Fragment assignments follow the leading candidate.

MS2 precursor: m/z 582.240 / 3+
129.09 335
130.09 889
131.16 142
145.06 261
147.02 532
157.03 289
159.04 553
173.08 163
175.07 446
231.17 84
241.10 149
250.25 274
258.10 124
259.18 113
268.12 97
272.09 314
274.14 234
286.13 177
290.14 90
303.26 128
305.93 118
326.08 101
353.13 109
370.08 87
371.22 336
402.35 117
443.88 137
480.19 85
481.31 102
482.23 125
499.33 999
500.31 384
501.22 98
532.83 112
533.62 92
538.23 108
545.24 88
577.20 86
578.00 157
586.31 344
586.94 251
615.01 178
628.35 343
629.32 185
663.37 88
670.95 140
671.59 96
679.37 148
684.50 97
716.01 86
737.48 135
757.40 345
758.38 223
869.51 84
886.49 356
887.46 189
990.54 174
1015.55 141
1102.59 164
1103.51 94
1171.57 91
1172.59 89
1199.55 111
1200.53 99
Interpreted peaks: 147.02 is y1, 303.26 is y2, 402.35 is y3, 499.33 is y4, 250.25 is y4^2, 628.35 is y5, 757.40 is y6, 886.49 is y7, 443.88 is y7^2, 1015.55 is y8, 1102.59 is y9, 175.07 is b2, 290.14 is b3, 129.09 is y1-18, 130.09 is y1-17, 481.31 is y4-18, 1171.57 is y10-98, 586.31 is y10-98^2, 679.37 is y11-98^2, 157.03 is b2-18, 272.09 is b3-18, 545.24 is b5-98, 663.37 is b11-18^2, 159.04 is immonium W, 500.31 is y4 isotope, 629.32 is y5 isotope, 887.46 is y7 isotope, 1103.51 is y9 isotope
Candidate sequences:
* SSDWS[Phospho]SEEEEPVRK 0.80
* SSDWSS[Phospho]EEEEPVRK 0.10
Same sequence; the site is what is uncertain.
From protein: Atlastin-1 (Atl1, Q8BH66); Taxon: Mus musculus

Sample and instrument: The biological source of the sample is Mus musculus. The spectra were recorded on Orbitrap Fusion Lumos. Expect fragment mass errors of up to 0.5 m/z.